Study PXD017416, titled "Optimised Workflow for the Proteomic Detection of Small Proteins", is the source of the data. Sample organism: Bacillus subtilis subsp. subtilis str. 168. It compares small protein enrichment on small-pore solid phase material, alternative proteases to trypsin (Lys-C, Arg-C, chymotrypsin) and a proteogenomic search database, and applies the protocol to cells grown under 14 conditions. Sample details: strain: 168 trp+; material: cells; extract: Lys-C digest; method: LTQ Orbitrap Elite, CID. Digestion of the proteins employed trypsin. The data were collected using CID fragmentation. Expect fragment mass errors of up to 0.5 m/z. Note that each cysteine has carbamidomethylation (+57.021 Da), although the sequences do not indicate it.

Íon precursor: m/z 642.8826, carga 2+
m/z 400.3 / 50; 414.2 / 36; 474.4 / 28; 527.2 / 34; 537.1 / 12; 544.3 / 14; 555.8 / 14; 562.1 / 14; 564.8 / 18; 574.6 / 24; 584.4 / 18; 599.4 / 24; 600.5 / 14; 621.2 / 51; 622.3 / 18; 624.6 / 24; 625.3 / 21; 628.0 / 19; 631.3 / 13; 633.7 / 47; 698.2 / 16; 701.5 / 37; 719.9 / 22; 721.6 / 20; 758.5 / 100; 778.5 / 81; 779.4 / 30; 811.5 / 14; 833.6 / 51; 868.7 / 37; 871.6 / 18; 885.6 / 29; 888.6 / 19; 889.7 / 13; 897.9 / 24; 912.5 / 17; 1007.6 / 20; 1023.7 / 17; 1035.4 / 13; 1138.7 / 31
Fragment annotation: 474.4 y4 | 701.5 y7 | 758.5 y8 | 871.6 y9 | 564.8 y11²⁺ | 414.2 b3 | 527.2 b4 | 584.4 b5 | 698.2 b7 | 811.5 b8 | 912.5 b9 | 1138.7 b11 | 1007.6 b10-H2O | 633.7 precursor-H2O²⁺
Top candidate: [+43.0058]-LQEIGGGLTIIK (90%)
Modifications: carbamylation on the N-terminus
Elemental formula: C57H101N15O18
Theoretical neutral mass: 1283.7449 Da
Precursor mass error: +4.5 ppm
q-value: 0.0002
Protein's organism: Bacillus subtilis
Observed mass: 1283.751 Da
Residues whose order the peaks leave open: Q2-E3